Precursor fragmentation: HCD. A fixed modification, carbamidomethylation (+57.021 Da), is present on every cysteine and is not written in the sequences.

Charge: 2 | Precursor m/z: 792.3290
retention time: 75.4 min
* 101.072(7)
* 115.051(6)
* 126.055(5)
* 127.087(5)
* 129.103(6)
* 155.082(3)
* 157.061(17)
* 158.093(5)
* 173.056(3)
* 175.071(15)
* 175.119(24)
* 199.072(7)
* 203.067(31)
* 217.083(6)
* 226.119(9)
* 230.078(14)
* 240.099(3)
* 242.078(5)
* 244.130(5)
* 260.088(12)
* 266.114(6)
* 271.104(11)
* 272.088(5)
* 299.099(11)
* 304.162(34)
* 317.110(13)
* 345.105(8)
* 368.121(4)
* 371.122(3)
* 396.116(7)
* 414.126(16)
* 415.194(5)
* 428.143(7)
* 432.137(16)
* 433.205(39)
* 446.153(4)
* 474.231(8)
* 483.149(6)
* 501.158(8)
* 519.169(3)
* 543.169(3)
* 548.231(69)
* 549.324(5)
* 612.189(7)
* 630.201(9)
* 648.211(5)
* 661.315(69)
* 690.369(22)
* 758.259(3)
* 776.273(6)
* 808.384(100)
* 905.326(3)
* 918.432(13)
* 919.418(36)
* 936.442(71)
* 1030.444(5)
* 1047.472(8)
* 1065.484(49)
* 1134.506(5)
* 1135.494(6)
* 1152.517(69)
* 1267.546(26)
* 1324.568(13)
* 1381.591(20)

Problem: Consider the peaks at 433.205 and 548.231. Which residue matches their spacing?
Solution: Observed difference: 115.026. Matching residue: aspartate (D). Residue mass: 115.027.

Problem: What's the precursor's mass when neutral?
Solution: In daltons, 1582.643, from (m/z − 1.00728) × 2.

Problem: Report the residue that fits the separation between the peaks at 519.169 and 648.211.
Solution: Gap 129.042: glutamate (E), residue mass 129.043.

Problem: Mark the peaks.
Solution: 101.07 [imm(Q)], 115.05 [GG internal], 158.09 [y1-17], 173.06 [DG internal], 175.07 [a2], 175.12 [y1], 199.07 [SE-18 internal], 203.07 [b2], 217.08 [SE internal], 230.08 [DGG internal], 242.08 [b3-18], 260.09 [b3], 299.10 [b4-18], 304.16 [y2], 317.11 [b4], 345.11 [DGGD internal], 414.13 [b5-18], 415.19 [y3-18], 432.14 [b5], 433.21 [y3], 501.16 [b6-18], 519.17 [b6], 548.23 [y4], 630.20 [b7-18], 648.21 [b7], 661.32 [y5], 758.26 [b8-18], 776.27 [b8], 808.38 [y6], 905.33 [b9-18], 918.43 [y7-18], 919.42 [y7-17], 936.44 [y7], 1047.47 [y8-18], 1065.48 [y8], 1134.51 [y9-18], 1135.49 [y9-17], 1152.52 [y9], 1267.55 [y10], 1324.57 [y11], 1381.59 [y12]

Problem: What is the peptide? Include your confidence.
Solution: SDGGDSEQFIDEER [99%]

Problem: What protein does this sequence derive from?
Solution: Salivary acidic proline-rich phosphoprotein 1/2 (PRH1, P02810), residues 33 to 46.

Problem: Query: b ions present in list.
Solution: b2, b3, b4, b5, b6, b7 and b8.

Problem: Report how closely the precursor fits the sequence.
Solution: Calculated m/z: 792.3264; error: +3.2 ppm.